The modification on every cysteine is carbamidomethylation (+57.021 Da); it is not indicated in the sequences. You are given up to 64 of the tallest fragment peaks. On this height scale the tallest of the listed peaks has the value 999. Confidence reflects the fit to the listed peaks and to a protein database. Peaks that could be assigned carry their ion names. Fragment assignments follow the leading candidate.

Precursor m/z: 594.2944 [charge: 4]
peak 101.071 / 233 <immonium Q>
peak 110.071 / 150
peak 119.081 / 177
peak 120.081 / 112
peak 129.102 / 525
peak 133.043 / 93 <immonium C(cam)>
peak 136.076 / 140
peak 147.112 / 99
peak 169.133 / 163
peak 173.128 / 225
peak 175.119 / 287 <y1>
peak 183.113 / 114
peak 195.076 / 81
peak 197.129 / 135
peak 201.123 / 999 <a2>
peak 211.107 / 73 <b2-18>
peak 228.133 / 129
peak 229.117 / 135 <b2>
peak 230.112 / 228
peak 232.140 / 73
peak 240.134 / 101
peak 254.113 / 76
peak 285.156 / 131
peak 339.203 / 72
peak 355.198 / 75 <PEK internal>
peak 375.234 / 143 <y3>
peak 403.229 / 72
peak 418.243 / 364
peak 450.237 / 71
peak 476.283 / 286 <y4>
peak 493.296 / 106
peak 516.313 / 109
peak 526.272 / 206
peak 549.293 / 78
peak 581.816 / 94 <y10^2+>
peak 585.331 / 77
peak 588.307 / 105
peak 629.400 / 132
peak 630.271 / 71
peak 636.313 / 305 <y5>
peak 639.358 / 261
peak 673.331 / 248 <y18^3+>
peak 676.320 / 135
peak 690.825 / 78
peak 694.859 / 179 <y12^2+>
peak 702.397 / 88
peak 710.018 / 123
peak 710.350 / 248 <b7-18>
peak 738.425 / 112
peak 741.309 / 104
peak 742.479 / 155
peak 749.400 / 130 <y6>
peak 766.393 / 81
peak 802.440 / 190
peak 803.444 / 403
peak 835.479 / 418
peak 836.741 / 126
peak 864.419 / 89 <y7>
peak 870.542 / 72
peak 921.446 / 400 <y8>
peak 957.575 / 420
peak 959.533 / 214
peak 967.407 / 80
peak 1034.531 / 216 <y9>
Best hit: DLQGGEKEEPEKLGDICTSLR [almost certain, 99%]
Molecular formula: C98H164N28O38S
Mass error: +0.1 ppm
Explained intensity: 37%
Protein's organism: Mus musculus
Measured neutral mass: 2373.148 Da
Order not shown by the fragments: D1-L2, G4-E9, P10-E11, S19-L20

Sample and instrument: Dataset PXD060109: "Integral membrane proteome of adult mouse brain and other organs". organism=Mus musculus. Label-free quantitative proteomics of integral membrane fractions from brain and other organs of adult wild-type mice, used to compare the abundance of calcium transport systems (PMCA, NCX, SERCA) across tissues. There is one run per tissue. Experimental condition: genotype: wild type; material: forebrain; extract: integral membrane fraction (carbonate-extracted); time: adult. Cleavage enzyme: trypsin.